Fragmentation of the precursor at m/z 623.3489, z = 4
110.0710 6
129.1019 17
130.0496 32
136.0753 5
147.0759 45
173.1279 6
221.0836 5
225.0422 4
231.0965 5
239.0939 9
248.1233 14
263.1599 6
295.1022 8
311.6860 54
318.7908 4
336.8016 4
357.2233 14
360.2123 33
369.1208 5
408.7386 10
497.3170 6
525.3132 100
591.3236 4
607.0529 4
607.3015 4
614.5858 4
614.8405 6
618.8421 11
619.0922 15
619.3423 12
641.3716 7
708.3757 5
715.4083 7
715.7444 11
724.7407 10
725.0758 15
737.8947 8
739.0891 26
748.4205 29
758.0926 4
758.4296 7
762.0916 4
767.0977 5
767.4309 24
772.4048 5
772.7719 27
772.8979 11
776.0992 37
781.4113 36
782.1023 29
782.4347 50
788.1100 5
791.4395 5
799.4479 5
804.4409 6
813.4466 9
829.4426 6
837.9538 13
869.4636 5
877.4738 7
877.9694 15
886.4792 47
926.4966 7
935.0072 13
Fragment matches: 525.31 = y5+ | 263.16 = y5++ | 311.69 = y6++ | 360.21 = y7++ | 408.74 = y8++ | 614.84 = y12++ | 781.41 = b15++ | 837.95 = b16++ | 886.48 = b17++ | 935.01 = b18++ | 799.45 = y8-NH3+ | 772.40 = b15-H2O++ | 772.90 = b15-NH3++ | 829.44 = b16-NH3++ | 877.47 = b17-H2O++ | 877.97 = b17-NH3++ | 926.50 = b18-NH3++ | 618.84 = p-H2O++++ | 619.09 = p-NH3++++ | 357.22 = int(RSI) | 619.34 = p-NH3++++ iso1
Suggested sequence: LEVPRSISVPPSPSDIPPPGPPRV
Chance of being right: 90%
Other contenders: SLRPAPPPISGGGYRARPAKAAATQ (5%)
PTMs: none; Formula: C113H184N30O33; Backbone bonds with an ion: 6 of 23; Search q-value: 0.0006; From protein: Pleckstrin homology domain-containing family A member 7 (PLEKHA7, Q6IQ23); Location: 558-581; Species: Homo sapiens; Measured neutral mass: 2489.366 Da

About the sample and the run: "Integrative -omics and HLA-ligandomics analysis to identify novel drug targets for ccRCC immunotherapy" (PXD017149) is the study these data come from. Taxon: Homo sapiens. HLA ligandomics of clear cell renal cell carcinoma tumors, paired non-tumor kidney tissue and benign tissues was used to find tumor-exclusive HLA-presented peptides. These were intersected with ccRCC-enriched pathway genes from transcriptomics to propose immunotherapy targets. The sample: material: tumor tissue; clinical group: clear cell renal cell carcinoma; extract: HLA class II peptides (Tü39 and L243 immunoprecipitation). No protease was added before measurement. Fragment spectra were generated by HCD and measured on LTQ Orbitrap.